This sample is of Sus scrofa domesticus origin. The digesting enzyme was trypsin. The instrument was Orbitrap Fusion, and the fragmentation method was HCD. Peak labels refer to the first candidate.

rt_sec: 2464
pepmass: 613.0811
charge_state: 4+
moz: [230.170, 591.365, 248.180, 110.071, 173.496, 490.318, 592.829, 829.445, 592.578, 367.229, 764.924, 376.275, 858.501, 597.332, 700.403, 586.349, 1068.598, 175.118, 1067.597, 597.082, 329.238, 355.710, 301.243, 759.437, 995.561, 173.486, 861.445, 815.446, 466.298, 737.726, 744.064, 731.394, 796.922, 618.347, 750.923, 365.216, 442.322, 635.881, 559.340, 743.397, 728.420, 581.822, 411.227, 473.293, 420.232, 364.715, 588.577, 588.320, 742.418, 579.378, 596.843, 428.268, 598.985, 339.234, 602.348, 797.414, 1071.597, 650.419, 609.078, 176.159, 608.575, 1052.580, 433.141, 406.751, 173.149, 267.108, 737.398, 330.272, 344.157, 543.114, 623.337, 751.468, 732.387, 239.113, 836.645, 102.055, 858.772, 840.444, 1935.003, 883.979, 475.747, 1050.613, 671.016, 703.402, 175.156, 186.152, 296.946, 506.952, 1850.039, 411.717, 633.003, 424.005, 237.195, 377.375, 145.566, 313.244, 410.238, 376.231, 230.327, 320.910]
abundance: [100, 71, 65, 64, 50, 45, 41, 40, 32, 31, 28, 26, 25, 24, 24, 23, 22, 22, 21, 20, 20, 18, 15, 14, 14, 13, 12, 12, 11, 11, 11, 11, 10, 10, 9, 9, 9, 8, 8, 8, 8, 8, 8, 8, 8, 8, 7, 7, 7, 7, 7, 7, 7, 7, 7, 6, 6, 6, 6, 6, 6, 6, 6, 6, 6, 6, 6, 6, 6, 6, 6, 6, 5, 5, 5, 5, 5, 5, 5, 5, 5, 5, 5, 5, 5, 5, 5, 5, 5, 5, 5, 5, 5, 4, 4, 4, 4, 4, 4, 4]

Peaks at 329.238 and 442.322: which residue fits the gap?
The gap is 113.084, which matches leucine or isoleucine (L/I), residue mass 113.084.

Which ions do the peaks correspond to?
- 376.28: y1 +K[TMT6plex]
- 490.32: y2 +N
- 591.37: y3 +T
- 728.42: y4 +H
- 364.72: y4^2
- 329.24: b1 +[TMT6plex]-V
- 442.32: b2 +I
- 602.35: b3 +C[Carbamidomethyl]
- 731.39: b4 +E
- 618.35: b6^2 +M[Oxidation]K[TMT6plex]
- 796.92: b9^2 +VEE
- 861.45: b10^2 +E
- 473.29: y2-NH3
- 355.71: y4-H2O^2
- 840.44: y5-NH3
- 420.23: y5-H2O^2
- 301.24: a1
- 703.40: a4
- 597.08: precursor-CH4SO^4
- 608.58: precursor-H2O^4
- 102.06: imm. E
- 110.07: imm. H
- 230.17: cleaved tag
- 597.33: precursor-CH4SO^4 M+1

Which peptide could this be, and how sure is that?
[TMT6plex]-VIC[Carbamidomethyl]EM[Oxidation]K[TMT6plex]VEEEHTNK[TMT6plex], 99%
Probably co-isolated: [TMT6plex]-HVLATLGER [z=2] - y1 175.12, b2 466.30, b3 579.38, b4 650.42, b5 751.47, y7 759.44, y8 858.50, b8 1050.61